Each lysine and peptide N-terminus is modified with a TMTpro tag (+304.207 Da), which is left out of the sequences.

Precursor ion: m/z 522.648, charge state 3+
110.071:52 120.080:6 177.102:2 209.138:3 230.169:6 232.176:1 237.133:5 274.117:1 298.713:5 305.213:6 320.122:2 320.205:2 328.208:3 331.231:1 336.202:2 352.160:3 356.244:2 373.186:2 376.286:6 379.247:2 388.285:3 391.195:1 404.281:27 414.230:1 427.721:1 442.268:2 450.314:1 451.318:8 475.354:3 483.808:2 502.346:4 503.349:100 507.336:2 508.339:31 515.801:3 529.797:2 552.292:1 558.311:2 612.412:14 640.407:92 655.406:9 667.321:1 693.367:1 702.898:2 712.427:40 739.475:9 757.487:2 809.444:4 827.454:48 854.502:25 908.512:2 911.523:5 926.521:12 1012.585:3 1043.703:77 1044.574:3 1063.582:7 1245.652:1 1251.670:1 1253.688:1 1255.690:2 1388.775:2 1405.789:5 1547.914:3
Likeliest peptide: VVHVN(+0.98)GFGK
Certainty: secure, 99%
Formula: C60[13C]14H118N14[15N]4O18; Matched intensity: 77%; Cleavages seen: 8 of 8; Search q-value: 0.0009; Species: Mus musculus; Measured neutral mass: 1564.922 Da
What each peak is:
m/z 110.071: H immonium
m/z 120.080: F immonium
m/z 209.138: int VH-CO
m/z 237.133: int VH
m/z 305.213: tag ion
m/z 320.122: int N(+0.98)GF
m/z 328.208: y3++
m/z 336.202: int VHV
m/z 352.160: int HVN(+0.98)
m/z 376.286: a1
m/z 404.281: b1
m/z 414.230: y5++
m/z 451.318: y1
m/z 475.354: a2
m/z 503.349: b2
m/z 508.339: y2
m/z 529.797: b7++
m/z 558.311: b8++
m/z 612.412: a3
m/z 640.407: b3
m/z 655.406: y3
m/z 712.427: y4
m/z 739.475: b4
m/z 827.454: y5
m/z 854.502: b5
m/z 911.523: b6
m/z 926.521: y6
m/z 1063.582: y7

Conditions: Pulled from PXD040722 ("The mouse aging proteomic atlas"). Species: Mus musculus. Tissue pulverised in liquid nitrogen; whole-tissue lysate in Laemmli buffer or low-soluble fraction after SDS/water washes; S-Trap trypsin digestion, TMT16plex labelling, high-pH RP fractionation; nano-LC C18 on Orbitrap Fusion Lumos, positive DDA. Recorded for this sample: strain: C57BL/6J; genotype: wild type; mixed in run: ages 6, 15, 24 and 30 months. Protein digestion was performed with trypsin. Spectra from Orbitrap Fusion Lumos.